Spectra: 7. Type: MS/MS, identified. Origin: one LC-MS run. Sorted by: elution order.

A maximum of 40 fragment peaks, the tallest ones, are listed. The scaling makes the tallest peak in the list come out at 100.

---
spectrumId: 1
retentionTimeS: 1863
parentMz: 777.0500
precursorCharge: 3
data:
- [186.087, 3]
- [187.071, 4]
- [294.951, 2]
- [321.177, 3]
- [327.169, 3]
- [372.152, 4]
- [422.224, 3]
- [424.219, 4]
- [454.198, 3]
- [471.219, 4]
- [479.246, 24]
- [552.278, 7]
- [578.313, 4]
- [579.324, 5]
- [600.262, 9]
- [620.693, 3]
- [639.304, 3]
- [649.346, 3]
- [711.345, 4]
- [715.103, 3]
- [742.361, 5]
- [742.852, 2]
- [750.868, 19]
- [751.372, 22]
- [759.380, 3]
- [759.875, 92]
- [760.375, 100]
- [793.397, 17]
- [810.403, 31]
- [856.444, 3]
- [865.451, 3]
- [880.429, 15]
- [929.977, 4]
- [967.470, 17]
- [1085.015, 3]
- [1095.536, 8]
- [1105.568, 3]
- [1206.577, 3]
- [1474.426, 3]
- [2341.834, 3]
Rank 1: GEGQVEPLPPTQQSSGSAVGTSSK picked at isotope +1
P(correct): 90%
Intensity explained: 89%
Measured neutral mass: 2328.128 Da (M+1 peak)
Annotated peaks: y3 321.18; y4 422.22; y5 479.25; y6 578.31; y7 649.35; y9 793.40; y10 880.43; y11 967.47; y12 1095.54; y15++ 711.35; y16++ 759.88; b2 187.07; b4 372.15; b5 471.22; b6 600.26; b8 810.40; y16-H2O++ 750.87; b5-NH3 454.20; internal-GQ 186.09; internal-PTQ 327.17; internal-PPTQ 424.22; internal-PPTQQ 552.28; y16-H2O++ 13C 751.37; y16++ 13C 760.38

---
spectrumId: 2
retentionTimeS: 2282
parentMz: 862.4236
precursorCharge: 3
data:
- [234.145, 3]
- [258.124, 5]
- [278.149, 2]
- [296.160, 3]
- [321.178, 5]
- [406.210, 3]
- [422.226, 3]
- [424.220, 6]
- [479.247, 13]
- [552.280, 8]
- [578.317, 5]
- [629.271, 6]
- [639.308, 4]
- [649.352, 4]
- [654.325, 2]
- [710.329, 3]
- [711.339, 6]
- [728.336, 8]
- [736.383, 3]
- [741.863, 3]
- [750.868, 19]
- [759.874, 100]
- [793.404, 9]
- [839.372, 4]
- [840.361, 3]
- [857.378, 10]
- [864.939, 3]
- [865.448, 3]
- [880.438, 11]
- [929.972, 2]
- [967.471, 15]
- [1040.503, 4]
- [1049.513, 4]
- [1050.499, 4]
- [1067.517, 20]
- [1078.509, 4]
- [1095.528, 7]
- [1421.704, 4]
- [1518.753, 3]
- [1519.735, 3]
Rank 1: AWGEGQVEPLPPTQQSSGSAVGTSSK
P(correct): 99%
Intensity explained: 90%
Measured neutral mass: 2584.249 Da
Annotated peaks: y2 234.15; y3 321.18; y4 422.23; y5 479.25; y6 578.32; y7 649.35; y8 736.38; y9 793.40; y10 880.44; y11 967.47; y12 1095.53; y16 1518.75; y16++ 759.87; y18++ 864.94; b2 258.12; b6 629.27; b7 728.34; b8 857.38; b10 1067.52; y12-NH3 1078.51; y16-H2O++ 750.87; b7-H2O 710.33; b8-H2O 839.37; b8-NH3 840.36; b10-H2O 1049.51; b10-NH3 1050.50; internal-PPT-H2O 278.15; internal-PPT 296.16; internal-PPTQ 424.22; internal-PPTQQ 552.28; internal-PPTQQS 639.31

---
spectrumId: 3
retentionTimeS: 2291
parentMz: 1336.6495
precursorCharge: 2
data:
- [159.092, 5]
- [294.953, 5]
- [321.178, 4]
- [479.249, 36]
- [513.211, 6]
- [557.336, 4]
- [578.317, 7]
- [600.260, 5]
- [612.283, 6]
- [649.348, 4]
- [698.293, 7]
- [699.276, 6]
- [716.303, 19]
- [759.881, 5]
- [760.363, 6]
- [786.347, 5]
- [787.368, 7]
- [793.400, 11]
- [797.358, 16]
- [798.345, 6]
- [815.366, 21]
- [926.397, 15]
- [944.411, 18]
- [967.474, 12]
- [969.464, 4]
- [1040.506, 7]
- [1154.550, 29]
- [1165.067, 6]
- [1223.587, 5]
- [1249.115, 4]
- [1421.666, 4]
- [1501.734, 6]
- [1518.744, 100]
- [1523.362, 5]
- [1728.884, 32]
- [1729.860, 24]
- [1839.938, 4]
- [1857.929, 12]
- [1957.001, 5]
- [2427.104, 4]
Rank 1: SAWGEGQVEPLPPTQQSSGSAVGTSSK
P(correct): 90%
Intensity explained: 81%
Measured neutral mass: 2671.284 Da
Annotated peaks: y3 321.18; y5 479.25; y6 578.32; y7 649.35; y9 793.40; y11 967.47; y13 1223.59; y16 1518.74; y16++ 759.88; y18 1728.88; y19 1857.93; y20 1957.00; b7 716.30; b8 815.37; b9 944.41; b11 1154.55; y16-NH3 1501.73; y19-H2O 1839.94; y25-NH3++ 1249.12; b5-H2O 513.21; b7-H2O 698.29; b7-NH3 699.28; b8-H2O 797.36; b8-NH3 798.35; b9-H2O 926.40; immonium W 159.09

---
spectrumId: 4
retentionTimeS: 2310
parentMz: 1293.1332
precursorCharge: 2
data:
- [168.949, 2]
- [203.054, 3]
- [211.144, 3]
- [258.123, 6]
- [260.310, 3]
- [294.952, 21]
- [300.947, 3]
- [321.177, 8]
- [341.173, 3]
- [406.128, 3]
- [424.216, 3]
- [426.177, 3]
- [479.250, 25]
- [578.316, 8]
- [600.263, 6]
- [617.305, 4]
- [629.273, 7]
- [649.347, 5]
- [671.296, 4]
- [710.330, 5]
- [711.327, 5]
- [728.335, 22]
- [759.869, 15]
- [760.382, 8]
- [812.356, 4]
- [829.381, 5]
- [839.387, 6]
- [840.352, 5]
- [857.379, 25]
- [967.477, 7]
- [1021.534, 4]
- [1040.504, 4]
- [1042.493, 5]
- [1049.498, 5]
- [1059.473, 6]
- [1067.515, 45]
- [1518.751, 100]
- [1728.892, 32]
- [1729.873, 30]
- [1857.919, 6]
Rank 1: AWGEGQVEPLPPTQQSSGSAVGTSSK
P(correct): 90%
Intensity explained: 73%
Measured neutral mass: 2584.252 Da
Annotated peaks: y3 321.18; y5 479.25; y6 578.32; y7 649.35; y11 967.48; y16 1518.75; y16++ 759.87; y18 1728.89; y19 1857.92; b2 258.12; b6 629.27; b7 728.34; b8 857.38; b10 1067.52; b4-H2O 426.18; b7-H2O 710.33; b8-NH3 840.35; b10-H2O 1049.50; a8 829.38; internal-PL 211.14; internal-PPTQ 424.22

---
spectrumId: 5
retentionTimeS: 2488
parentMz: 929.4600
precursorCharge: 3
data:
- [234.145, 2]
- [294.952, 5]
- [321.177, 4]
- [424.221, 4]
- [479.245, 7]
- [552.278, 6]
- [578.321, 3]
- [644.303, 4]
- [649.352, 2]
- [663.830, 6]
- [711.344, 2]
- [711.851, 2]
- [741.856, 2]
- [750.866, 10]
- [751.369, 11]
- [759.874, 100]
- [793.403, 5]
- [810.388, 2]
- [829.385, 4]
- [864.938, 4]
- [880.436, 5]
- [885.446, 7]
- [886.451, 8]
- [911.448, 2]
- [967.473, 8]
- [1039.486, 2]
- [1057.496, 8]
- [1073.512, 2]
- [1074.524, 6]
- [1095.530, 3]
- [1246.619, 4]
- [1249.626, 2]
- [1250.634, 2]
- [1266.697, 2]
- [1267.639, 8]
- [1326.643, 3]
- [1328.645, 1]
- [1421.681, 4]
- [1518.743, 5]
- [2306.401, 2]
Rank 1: LSAWGEGQVEPLPPTQQSSGSAVGTSSK picked at isotope +1
P(correct): 90%
Intensity explained: 81%
Measured neutral mass: 2785.358 Da (M+1 peak)
Annotated peaks: y2 234.15; y3 321.18; y5 479.25; y6 578.32; y7 649.35; y9 793.40; y10 880.44; y11 967.47; y12 1095.53; y15 1421.68; y15++ 711.34; y16 1518.74; y16++ 759.87; y18++ 864.94; b6 644.30; b8 829.39; b10 1057.50; b12 1267.64; y16-H2O++ 750.87; y16-NH3++ 751.37; b10-H2O 1039.49; b12-H2O 1249.63; internal-PPTQ 424.22; internal-PPTQQ 552.28; y15++ 13C 711.85; b12-H2O 13C 1250.63

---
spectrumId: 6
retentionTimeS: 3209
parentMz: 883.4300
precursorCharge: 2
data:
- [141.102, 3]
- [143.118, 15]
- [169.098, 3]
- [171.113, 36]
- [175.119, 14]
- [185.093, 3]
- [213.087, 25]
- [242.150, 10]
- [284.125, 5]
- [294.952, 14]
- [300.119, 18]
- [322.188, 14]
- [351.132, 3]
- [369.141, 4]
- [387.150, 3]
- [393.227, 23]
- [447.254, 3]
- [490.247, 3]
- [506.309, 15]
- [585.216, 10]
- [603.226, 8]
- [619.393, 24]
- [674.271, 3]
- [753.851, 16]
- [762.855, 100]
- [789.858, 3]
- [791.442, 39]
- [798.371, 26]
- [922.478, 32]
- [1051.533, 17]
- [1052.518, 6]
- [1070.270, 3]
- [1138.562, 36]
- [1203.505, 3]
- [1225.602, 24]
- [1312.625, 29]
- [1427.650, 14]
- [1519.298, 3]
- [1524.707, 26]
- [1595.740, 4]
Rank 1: AVAPDSSSEMGDLLAFR
P(correct): 99%
Intensity explained: 88%
Measured neutral mass: 1764.845 Da
Annotated peaks: y1 175.12; y2 322.19; y3 393.23; y4 506.31; y5 619.39; y7 791.44; y8 922.48; y9 1051.53; y10 1138.56; y12 1312.63; y13 1427.65; y14 1524.71; y14++ 762.86; y15 1595.74; y15++ 798.37; b2 171.11; b3 242.15; y14-H2O++ 753.85; y15-NH3++ 789.86; a2 143.12; internal-AP-CO 141.10; internal-AP 169.10; internal-PD-CO 185.09; internal-PD 213.09; internal-APD 284.13; internal-PDS 300.12; internal-PDSS 387.15; internal-PDSSSE 603.23

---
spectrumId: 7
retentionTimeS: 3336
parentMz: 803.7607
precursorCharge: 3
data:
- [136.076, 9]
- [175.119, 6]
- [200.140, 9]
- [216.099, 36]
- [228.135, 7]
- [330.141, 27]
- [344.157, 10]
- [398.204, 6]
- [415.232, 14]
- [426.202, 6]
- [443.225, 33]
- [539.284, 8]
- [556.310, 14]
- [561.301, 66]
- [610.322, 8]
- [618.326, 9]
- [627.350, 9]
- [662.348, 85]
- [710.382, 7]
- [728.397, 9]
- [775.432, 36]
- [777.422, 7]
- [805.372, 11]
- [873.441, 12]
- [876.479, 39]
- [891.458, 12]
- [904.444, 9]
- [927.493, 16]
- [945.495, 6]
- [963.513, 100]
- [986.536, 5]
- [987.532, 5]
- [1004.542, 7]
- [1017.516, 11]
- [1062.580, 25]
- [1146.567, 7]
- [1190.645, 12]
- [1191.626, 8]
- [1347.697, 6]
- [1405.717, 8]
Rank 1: SQNILATYLSGAQVSTITPTSTR
P(correct): 99%
Intensity explained: 90%
Measured neutral mass: 2408.260 Da
Annotated peaks: y1 175.12; y5 561.30; y6 662.35; y7 775.43; y8 876.48; y9 963.51; y10 1062.58; y11 1190.65; y18++ 927.49; b2 216.10; b3 330.14; b4 443.23; b5 556.31; b6 627.35; b7 728.40; b8 891.46; b9 1004.54; b13 1347.70; y9-H2O 945.50; b4-NH3 426.20; b5-NH3 539.28; b6-NH3 610.32; b7-H2O 710.38; b8-H2O 873.44; b9-H2O 986.54; a4 415.23; internal-NI-CO 200.14; internal-NI 228.14; internal-SGAQ 344.16; immonium Y 136.08; b9-H2O 13C 987.53

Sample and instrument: Organism of origin: Homo sapiens. Fragment ions were generated by HCD.